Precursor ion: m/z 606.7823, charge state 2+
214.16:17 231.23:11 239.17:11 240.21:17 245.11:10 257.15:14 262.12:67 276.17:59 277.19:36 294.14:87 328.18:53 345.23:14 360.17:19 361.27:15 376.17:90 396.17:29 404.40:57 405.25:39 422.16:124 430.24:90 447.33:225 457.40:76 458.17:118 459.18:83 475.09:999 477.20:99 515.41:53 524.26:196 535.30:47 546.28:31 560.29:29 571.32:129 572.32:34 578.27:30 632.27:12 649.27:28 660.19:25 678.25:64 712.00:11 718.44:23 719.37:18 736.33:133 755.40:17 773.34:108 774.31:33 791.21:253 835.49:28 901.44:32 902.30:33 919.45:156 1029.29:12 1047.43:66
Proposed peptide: EM[Oxidation]TVSNIQQF, secure, 99%
Explained intensity: 34%
Bond coverage: 7 of 9
Species: Bacillus subtilis
Measured neutral mass: 1211.550 Da
What each peak is: 791.21 b7, 919.45 b8 or y8-NH3, 736.33 y6, 422.16 y3, 773.34 b7-H2O, 477.20 b4, 294.14 y2, 1047.43 b9, 678.25 b6, 276.17 y2-H2O, 535.30 y4, 902.30 b8-NH3, 901.44 b8-H2O, 546.28 b5-H2O, 649.27 y5, 835.49 y7, 660.19 b6-H2O, 718.44 y6-H2O

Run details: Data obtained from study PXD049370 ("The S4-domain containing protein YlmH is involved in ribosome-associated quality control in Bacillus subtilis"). The sample was sourced from Bacillus subtilis subsp. subtilis str. 168. Recorded for this sample: strain: 168; material: cells; medium: LB; extract: anti-FLAG affinity pull-down, in-gel tryptic digest. Peptides were produced with trypsin as the protease. Source instrument: Q Exactive Plus. Expect fragment mass errors of up to 0.5 m/z.